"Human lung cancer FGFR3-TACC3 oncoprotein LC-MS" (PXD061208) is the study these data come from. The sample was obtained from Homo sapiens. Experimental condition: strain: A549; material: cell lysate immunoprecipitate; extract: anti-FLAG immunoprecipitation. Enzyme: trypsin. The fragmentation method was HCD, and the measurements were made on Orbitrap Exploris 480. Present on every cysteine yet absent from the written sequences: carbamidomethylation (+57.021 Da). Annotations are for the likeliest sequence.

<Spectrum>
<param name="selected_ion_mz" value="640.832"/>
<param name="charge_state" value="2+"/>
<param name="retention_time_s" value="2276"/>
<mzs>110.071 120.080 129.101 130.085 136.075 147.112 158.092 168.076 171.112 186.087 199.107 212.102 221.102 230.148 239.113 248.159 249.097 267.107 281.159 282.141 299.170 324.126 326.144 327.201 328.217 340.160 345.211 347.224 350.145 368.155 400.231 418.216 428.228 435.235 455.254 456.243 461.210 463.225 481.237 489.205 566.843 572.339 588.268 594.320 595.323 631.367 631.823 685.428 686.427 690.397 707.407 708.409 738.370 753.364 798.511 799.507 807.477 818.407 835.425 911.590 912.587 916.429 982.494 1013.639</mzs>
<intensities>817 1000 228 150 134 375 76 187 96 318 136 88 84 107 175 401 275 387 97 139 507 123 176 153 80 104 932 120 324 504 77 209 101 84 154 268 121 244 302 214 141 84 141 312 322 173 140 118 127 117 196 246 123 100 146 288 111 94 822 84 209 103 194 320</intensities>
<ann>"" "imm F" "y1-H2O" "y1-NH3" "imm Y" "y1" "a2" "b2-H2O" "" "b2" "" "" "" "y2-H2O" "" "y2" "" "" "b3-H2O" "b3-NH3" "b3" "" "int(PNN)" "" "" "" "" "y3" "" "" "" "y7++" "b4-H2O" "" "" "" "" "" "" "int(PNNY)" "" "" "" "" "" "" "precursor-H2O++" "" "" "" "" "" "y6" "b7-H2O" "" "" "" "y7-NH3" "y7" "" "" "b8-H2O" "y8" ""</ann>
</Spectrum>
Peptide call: QGLFPNNYVTK
ID confidence: confident, 99%
Theoretical neutral mass: 1279.6561 Da
Share of listed intensity explained: 41%
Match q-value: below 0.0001
From protein: Unconventional myosin-Ie (MYO1E, Q12965)
Organism: Homo sapiens
Residues whose order the peaks leave open: Q1-G2, N6-Y8